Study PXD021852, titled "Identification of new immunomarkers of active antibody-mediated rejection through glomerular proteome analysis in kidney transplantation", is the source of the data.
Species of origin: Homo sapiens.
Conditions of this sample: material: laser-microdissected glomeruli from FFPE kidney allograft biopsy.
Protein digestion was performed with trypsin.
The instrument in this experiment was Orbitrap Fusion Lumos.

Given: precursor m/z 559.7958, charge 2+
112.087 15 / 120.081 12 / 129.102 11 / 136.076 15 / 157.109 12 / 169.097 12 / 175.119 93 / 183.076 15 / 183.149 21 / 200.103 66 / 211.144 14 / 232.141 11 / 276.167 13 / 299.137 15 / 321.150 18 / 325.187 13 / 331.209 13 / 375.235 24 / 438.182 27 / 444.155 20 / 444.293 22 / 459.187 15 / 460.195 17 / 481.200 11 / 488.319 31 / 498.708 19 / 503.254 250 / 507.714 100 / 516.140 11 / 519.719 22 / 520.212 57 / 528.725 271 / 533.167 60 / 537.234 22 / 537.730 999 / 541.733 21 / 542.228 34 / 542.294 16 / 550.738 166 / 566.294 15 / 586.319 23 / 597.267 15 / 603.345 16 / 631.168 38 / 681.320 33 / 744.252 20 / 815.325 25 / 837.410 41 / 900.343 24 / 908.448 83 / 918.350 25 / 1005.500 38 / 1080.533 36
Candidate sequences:
#1 LPAK[+27.9949]DVYER [0.90]
Mods: formylation on K4 | Formula: C50H79N13O16 | Calculated monoisotopic mass: 1117.5768 Da | Error: +0.2 ppm | Share of listed intensity explained: 21% | Backbone bonds with an ion: 6 of 8 | Source protein: Podocalyxin (PODXL, O00592) | Protein positions: 419-427 | Observed mass: 1117.577 Da
Interpreted peaks:
112.087 15 = imm. R-NH3 / 120.081 12 = ? / 129.102 11 = ? / 136.076 15 = imm. Y / 157.109 12 = y1-H2O+ / 169.097 12 = ? / 175.119 93 = y1+ / 183.076 15 = ? / 183.149 21 = a2+ / 200.103 66 = ? / 211.144 14 = b2+ / 232.141 11 = ? / 276.167 13 = ? / 299.137 15 = ? / 321.150 18 = ? / 325.187 13 = ? / 331.209 13 = ? / 375.235 24 = ? / 438.182 27 = ? / 444.155 20 = ? / 444.293 22 = ? / 459.187 15 = ? / 460.195 17 = ? / 481.200 11 = ? / 488.319 31 = ? / 498.708 19 = ? / 503.254 250 = y8++ / 507.714 100 = ? / 516.140 11 = ? / 519.719 22 = ? / 520.212 57 = ? / 528.725 271 = ? / 533.167 60 = ? / 537.234 22 = ? / 537.730 999 = ? / 541.733 21 = ? / 542.228 34 = ? / 542.294 16 = ? / 550.738 166 = ? / 566.294 15 = y4+ / 586.319 23 = ? / 597.267 15 = ? / 603.345 16 = ? / 631.168 38 = ? / 681.320 33 = y5+ / 744.252 20 = ? / 815.325 25 = ? / 837.410 41 = y6+ / 900.343 24 = ? / 908.448 83 = y7+ / 918.350 25 = ? / 1005.500 38 = y8+ / 1080.533 36 = ?